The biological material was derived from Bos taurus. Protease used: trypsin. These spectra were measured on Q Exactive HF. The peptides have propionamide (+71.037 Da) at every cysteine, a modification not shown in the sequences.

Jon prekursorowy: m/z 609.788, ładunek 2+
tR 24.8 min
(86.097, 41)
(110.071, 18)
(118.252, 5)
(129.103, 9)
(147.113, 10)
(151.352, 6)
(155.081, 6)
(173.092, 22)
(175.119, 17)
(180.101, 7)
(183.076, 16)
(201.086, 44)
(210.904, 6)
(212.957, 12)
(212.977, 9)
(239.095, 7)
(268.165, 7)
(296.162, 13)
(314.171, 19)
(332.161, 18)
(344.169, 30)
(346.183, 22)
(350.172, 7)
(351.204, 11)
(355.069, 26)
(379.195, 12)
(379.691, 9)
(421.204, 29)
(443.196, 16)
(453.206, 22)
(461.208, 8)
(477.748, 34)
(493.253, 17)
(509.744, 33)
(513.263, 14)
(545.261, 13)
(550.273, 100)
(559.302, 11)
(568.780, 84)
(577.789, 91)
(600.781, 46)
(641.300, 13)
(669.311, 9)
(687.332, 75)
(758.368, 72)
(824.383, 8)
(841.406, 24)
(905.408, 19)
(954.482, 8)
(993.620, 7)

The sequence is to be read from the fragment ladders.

The precursor m/z of 609.788 at charge 2+ translates to a neutral mass of 1217.561 Da.

y series, read from the C-terminus, starting from water plus a proton (19.018):
y1 175.119: +156.101 = R
y3 346.183: +171.064 = a gap, perhaps G + N
y4 493.253: +147.070 = F
y5 550.273: +57.020 = G
y6 687.332: +137.059 = H
y7 758.368: +71.036 = A
y8 905.408: +147.040 = M(+15.99)
Gap from the last y ion to MH+: 313.16 = an unassigned stretch

Stepping through the b ions from the N-terminus, beginning from a proton (1.007):
b2 201.086: +200.079 = a gap, perhaps A + E
b3 314.171: +113.085 = L/I
b4 461.208: +147.037 = M(+15.99)
b6 669.311: +208.103 = a gap, perhaps A + H

Putting the steps together: (200.079 Da)LM(ox)AHGF(171.064 Da)R. This is not a full sequence. L is written for L/I.

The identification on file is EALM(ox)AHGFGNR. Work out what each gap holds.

Gap 200.079 -> EA (200.080)
Gap 171.064 -> GN (171.064)
Total: 1217.561 Da calculated, 1217.561 Da from the precursor.

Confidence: 0.99
What each peak is: 86.097 L/I immonium | 110.071 H immonium | 173.092 a2 | 175.119 y1 | 183.076 b2-H2O | 201.086 b2 | 296.162 b3-H2O | 314.171 b3 | 332.161 int ALM(ox) | 344.169 y6++ | 346.183 y3 | 379.691 y7++ | 421.204 y8-CH4SO++ | 443.196 b4-H2O | 453.206 y8++ | 461.208 b4 | 477.748 y9-CH4SO++ | 493.253 y4 | 509.744 y9++ | 545.261 y10++ | 550.273 y5 | 577.789 precursor-CH4SO++ | 600.781 precursor-H2O++ | 669.311 b6 | 687.332 y6 | 758.368 y7 | 841.406 y8-CH4SO | 905.408 y8